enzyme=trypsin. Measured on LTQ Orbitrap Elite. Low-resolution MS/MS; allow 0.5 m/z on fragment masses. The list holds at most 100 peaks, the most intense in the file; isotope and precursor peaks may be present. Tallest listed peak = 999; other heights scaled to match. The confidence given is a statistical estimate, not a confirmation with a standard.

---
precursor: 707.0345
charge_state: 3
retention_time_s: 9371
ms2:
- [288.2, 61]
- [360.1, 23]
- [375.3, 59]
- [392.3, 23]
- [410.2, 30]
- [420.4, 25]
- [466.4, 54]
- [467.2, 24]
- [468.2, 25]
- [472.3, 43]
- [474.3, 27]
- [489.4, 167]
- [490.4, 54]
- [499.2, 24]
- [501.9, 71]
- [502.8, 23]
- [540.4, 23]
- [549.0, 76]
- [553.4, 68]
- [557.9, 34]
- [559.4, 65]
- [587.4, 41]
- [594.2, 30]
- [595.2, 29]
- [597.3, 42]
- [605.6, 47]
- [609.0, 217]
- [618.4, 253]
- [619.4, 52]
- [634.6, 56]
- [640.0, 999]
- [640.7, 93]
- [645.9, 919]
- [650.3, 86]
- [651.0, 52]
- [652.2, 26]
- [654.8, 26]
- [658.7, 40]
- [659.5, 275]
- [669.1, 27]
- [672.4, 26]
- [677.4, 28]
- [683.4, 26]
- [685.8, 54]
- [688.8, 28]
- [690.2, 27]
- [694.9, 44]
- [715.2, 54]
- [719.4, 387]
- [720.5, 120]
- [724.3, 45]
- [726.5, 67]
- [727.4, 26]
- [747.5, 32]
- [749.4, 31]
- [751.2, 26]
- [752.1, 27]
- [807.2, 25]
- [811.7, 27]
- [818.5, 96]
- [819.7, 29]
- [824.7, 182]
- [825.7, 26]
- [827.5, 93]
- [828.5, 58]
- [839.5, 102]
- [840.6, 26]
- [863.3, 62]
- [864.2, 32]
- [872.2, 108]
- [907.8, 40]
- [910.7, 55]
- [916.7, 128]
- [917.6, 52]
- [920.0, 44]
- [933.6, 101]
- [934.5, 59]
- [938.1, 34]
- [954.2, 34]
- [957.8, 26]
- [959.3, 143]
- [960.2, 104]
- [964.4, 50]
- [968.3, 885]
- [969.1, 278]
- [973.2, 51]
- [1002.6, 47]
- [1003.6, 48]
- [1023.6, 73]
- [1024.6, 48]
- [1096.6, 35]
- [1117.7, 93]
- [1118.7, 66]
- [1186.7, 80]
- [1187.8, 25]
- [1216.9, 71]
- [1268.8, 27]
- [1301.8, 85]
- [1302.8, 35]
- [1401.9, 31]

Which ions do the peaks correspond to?
y3 at 375.3, b5 at 466.4, y4-NH3 at 472.3, y4 at 489.4, y4 isotope at 490.4, b6 at 553.4, y5 at 618.4, y5 isotope at 619.4, y6 at 719.4, y6 isotope at 720.5, y12(2+) at 726.5, y7 at 818.5, y7 isotope at 819.7, y14(2+) at 827.5, b17(2+) at 916.7, y8 at 933.6, y8 isotope at 934.5, y17-H2O(2+) at 959.3, y17(2+) at 968.3, b10 at 1023.6, y9 at 1096.6, b11 at 1186.7, b11 isotope at 1187.8, b12 at 1301.8, b12 isotope at 1302.8

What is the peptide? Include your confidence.
ALPIASDLELYDVTENSLR (0.99)

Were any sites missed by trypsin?
The peptide contains none.